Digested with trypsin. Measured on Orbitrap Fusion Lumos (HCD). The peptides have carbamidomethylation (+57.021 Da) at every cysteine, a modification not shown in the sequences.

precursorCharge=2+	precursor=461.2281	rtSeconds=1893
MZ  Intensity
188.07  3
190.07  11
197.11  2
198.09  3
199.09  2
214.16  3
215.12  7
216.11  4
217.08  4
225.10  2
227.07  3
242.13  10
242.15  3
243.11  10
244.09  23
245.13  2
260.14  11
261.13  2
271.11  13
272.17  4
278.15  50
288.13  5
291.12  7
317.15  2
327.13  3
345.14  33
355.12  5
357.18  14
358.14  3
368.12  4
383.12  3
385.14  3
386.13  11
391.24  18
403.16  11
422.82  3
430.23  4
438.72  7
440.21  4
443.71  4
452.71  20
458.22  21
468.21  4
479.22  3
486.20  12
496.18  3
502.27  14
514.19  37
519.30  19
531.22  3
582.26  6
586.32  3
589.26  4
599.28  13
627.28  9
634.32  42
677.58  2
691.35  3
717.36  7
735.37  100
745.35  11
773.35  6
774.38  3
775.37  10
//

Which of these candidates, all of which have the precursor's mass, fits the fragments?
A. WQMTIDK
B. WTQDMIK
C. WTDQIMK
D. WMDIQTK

Option C. Matched ions (b and y): 1 for A, 5 for B, 8 for C and 1 for D.

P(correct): 99%
Interpreted peaks: {"y2 +MK": 278.15, "y3 +I": 391.24, "y4 +Q": 519.30, "y5 +D": 634.32, "y6 +T": 735.37, "b2 +WT": 288.13, "b3 +D": 403.16, "b4 +Q": 531.22, "y2-NH3": 261.13, "y4-NH3": 502.27, "y6-H2O": 717.36, "b4-NH3": 514.19, "b5-NH3": 627.28, "a2": 260.14, "p-NH3 2+": 452.71, "internal-QI-CO": 214.16, "internal-TD": 217.08, "internal-QI": 242.15, "internal-DQ": 244.09, "internal-IM": 245.13, "internal-TDQ-H2O": 327.13, "internal-TDQ": 345.14, "internal-DQI": 357.18, "internal-TDQI": 458.22}